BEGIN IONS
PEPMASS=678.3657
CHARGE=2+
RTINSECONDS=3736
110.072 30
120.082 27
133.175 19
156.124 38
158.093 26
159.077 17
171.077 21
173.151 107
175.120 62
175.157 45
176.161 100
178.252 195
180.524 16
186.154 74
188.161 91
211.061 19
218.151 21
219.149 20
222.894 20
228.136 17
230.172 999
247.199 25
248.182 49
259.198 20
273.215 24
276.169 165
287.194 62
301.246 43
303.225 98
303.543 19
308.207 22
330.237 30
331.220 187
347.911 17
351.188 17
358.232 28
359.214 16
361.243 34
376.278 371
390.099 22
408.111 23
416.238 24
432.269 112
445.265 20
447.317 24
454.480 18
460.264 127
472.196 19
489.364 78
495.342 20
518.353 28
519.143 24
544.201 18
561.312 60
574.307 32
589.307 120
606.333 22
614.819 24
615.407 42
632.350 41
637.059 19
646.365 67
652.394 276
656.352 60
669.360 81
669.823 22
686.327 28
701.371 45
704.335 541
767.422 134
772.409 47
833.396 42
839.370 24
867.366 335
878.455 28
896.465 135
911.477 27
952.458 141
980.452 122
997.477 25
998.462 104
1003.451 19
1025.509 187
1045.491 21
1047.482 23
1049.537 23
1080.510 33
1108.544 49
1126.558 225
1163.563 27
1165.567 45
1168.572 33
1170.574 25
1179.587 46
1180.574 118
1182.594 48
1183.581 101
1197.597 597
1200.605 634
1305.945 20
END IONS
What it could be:
1. [TMT6plex]-TEEDM[Dioxidation]IK[TMT6plex] - 90%
Molecular formula: C51[13C]8H100N10[15N]2O21S; Explained intensity: 49%; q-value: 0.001; Protein's organism: Desulfitobacterium hafniense; Order not shown by the fragments: none
Fragment assignments: 376.278 (y1), 489.364 (y2), 652.394 (y3), 767.422 (y4), 896.465 (y5), 1025.509 (y6), 331.220 (b1), 460.264 (b2), 589.307 (b3), 704.335 (b4), 867.366 (b5), 980.452 (b6), 878.455 (y5-H2O), 686.327 (b4-H2O), 303.225 (a1), 432.269 (a2), 561.312 (a3), 839.370 (a5), 952.458 (a6), 669.360 (parent-H2O²⁺), 390.099 (internal EDM[Dioxidation]-H2O), 408.111 (internal EDM[Dioxidation]), 230.172 (intact tag)

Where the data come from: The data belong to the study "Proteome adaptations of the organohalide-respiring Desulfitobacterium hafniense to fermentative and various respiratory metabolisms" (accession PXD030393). The sample originates from Desulfitobacterium hafniense DCB-2. Experimental condition: strain: DCB-2; material: cells; extract: OFF-Gel peptide fraction; fraction: 01. Digestion was done with trypsin. The peptide ions were fragmented by HCD; the mass spectrometer was Orbitrap Fusion Lumos.